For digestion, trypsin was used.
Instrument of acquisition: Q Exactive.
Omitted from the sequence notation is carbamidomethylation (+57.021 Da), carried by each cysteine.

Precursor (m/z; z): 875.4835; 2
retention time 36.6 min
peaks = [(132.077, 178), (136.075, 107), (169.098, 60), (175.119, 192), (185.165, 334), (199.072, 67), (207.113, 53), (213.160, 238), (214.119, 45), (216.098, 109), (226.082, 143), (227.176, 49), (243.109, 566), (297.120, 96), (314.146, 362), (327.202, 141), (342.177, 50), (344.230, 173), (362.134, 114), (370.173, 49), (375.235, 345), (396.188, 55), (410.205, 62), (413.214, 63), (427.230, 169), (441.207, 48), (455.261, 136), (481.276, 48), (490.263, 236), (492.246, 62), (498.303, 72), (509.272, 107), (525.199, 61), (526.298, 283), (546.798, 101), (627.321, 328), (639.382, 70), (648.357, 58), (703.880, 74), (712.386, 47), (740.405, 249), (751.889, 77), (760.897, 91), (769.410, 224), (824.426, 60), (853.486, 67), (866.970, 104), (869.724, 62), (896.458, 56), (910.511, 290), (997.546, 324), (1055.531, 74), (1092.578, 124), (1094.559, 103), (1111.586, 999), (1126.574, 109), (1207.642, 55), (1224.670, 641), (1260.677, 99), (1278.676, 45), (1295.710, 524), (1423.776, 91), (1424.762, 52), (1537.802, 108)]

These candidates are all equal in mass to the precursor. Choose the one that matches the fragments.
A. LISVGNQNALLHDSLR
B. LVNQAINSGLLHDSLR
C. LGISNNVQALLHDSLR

Answer B: LVNQAINSGLLHDSLR. How many b and y ions match? 8 for A, 21 for B and 6 for C.

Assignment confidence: confident, 99%
Annotation:
175.119	y1
375.235	y3
490.263	y4
627.321	y5
740.405	y6
853.486	y7
910.511	y8
997.546	y9
1111.586	y10
1224.670	y11
1295.710	y12
648.357	y12(2+)
1423.776	y13
712.386	y13(2+)
1537.802	y14
769.410	y14(2+)
213.160	b2
327.202	b3
455.261	b4
526.298	b5
639.382	b6
1094.559	y10-NH3
1207.642	y11-NH3
1278.676	y12-NH3
703.880	y13-NH3(2+)
760.897	y14-NH3(2+)
509.272	b5-NH3
185.165	a2
498.303	a5
866.970	parent-NH3(2+)
214.119	internal VN
227.176	internal LL
243.109	internal NQ
314.146	internal NQA
342.177	internal VNQ
413.214	internal VNQA
427.230	internal NQAI